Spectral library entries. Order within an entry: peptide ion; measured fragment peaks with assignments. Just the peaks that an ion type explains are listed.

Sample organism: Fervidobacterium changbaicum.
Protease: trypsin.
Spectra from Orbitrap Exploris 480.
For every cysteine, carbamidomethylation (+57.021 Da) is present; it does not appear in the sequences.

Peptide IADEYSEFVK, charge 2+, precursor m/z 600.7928
120.081 (rel. 0.343) (F immonium)
129.102 (rel. 0.346) (y1-H2O)
130.086 (rel. 0.155) (y1-NH3)
136.076 (rel. 0.550) (Y immonium)
147.113 (rel. 0.240) (y1)
157.133 (rel. 1.000) (a2)
185.128 (rel. 0.482) (b2)
217.081 (rel. 0.180) (internal SE)
229.155 (rel. 0.144) (y2-NH3)
245.076 (rel. 0.138) (internal DE)
246.182 (rel. 0.130) (y2)
300.156 (rel. 0.153) (b3)
316.113 (rel. 0.123) (internal ADE)
364.149 (rel. 0.090) (internal SEF)
393.249 (rel. 0.196) (y3)
609.324 (rel. 0.285) (y5)
772.394 (rel. 0.351) (y6)
901.427 (rel. 0.212) (y7)
1016.455 (rel. 0.825) (y8)
1087.491 (rel. 0.563) (y9)
Assignment confidence: 0.99

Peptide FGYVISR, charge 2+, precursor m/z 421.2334
120.081 (rel. 0.942) (F immonium)
136.075 (rel. 1.000) (Y immonium)
158.092 (rel. 0.028) (y1-NH3)
173.128 (rel. 0.028) (internal IS-CO)
175.119 (rel. 0.232) (y1)
177.102 (rel. 0.091) (a2)
193.097 (rel. 0.021) (internal GY-CO)
201.123 (rel. 0.073) (internal IS)
205.096 (rel. 0.116) (b2)
221.092 (rel. 0.030) (internal GY)
235.144 (rel. 0.059) (internal YV-CO)
245.126 (rel. 0.064) (y2-NH3)
262.151 (rel. 0.048) (y2)
263.138 (rel. 0.040) (internal YV)
320.159 (rel. 0.042) (internal GYV)
358.209 (rel. 0.038) (y3-NH3)
368.160 (rel. 0.041) (b3)
375.235 (rel. 0.209) (y3)
474.302 (rel. 0.241) (y4)
637.364 (rel. 0.154) (y5)
694.387 (rel. 0.400) (y6)
Assignment confidence: 0.99

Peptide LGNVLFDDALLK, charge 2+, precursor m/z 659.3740
120.081 (rel. 1.000) (F immonium)
129.102 (rel. 0.213) (y1-H2O)
147.113 (rel. 0.086) (y1)
171.113 (rel. 0.142) (b2)
260.198 (rel. 0.076) (y2)
285.157 (rel. 0.311) (b3)
356.231 (rel. 0.165) (a4)
384.222 (rel. 0.091) (b4)
821.445 (rel. 0.290) (y7)
934.526 (rel. 0.303) (y8)
Assignment confidence: 0.99